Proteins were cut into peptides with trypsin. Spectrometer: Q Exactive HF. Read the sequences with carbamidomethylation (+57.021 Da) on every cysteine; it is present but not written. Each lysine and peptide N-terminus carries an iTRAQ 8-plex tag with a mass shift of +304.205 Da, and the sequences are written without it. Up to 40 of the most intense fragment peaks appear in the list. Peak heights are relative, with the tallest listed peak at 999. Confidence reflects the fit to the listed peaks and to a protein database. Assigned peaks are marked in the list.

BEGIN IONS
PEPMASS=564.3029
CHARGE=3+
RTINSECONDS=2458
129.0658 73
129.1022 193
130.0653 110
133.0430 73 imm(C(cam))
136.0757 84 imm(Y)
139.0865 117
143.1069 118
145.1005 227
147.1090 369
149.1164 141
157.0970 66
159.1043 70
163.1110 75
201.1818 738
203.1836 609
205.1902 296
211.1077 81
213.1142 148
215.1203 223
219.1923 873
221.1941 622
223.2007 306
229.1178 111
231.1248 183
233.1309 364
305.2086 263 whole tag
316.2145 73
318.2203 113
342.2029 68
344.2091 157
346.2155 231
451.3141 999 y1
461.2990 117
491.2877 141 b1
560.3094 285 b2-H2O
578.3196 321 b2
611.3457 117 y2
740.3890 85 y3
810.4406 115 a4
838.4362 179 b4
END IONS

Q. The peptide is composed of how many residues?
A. Peptide length = 8 residues.

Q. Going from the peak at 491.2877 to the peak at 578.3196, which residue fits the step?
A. Measured gap 87.0319 versus residue mass 87.0320: a match to serine (S).

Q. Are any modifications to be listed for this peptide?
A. No modifications to list.

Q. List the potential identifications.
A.
#1 WSPYIECK, 99%

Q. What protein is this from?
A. Sushi domain-containing protein (A0A8C2XVK4), residues 446 to 453 (not unique: other genes encoding it, 1).

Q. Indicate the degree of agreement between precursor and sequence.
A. Calculation gives m/z 564.3076, hence an error of -8.3 ppm.

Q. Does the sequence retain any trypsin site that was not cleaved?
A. No.

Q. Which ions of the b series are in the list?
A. b1, b2 and b4.